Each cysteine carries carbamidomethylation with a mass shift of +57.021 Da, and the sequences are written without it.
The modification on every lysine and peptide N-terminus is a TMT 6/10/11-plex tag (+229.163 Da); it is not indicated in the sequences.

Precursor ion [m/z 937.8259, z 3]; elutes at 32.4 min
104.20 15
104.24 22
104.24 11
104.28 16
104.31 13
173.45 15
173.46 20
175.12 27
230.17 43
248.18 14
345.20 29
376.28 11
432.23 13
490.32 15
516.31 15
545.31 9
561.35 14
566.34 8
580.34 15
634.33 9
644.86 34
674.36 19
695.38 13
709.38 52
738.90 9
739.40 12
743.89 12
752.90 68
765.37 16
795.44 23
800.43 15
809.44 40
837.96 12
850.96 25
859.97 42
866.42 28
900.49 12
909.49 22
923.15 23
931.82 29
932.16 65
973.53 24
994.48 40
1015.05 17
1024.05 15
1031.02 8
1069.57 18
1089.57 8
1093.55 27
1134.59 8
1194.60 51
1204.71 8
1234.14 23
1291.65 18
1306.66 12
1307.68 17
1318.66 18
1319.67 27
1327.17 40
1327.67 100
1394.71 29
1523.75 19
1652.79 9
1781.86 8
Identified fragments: 175.12 (y(1)); 634.33 (y(5)); 765.37 (y(6)); 866.42 (y(7)); 994.48 (y(8)); 1093.55 (y(9)); 1194.60 (y(10)); 1307.68 (y(11)); 1394.71 (y(12)); 1523.75 (y(13)); 1652.79 (y(14)); 1069.57 (y(16)++); 1234.14 (y(19)++); 345.20 (b(1)); 432.23 (b(2)); 545.31 (b(3)); 674.36 (b(4)); 516.31 (b(5)++); 580.34 (b(6)++); 644.86 (b(7)++); 709.38 (b(8)++); 752.90 (b(9)++); 809.44 (b(10)++); 859.97 (b(11)++); 909.49 (b(12)++); 973.53 (b(13)++); 1024.05 (b(14)++); 1089.57 (b(15)++); 743.89 (b(9)-H2O++); 800.43 (b(10)-H2O++); 850.96 (b(11)-H2O++); 900.49 (b(12)-H2O++); 1015.05 (b(14)-H2O++); 931.82 (precursor-H2O+++); 932.16 (precursor-NH3+++); 230.17 (whole tag)
Peptide matches:
1) DSLEKQEESITVQTMMNTLR (0.99)
Modified residues: only the fixed ones; Monoisotopic mass: 2810.4560 Da; Precursor mass error: -0.0 ppm; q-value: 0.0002; Observed mass: 2810.456 Da; Order not shown by the fragments: M16-L19

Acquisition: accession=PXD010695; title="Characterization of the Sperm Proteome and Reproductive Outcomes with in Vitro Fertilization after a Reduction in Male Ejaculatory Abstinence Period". The sample was obtained from Homo sapiens. Recorded for this sample: material: sperm from semen; clinical group: normal. Digestion protease: trypsin. Spectra were acquired by HCD fragmentation; the instrument was Orbitrap Fusion.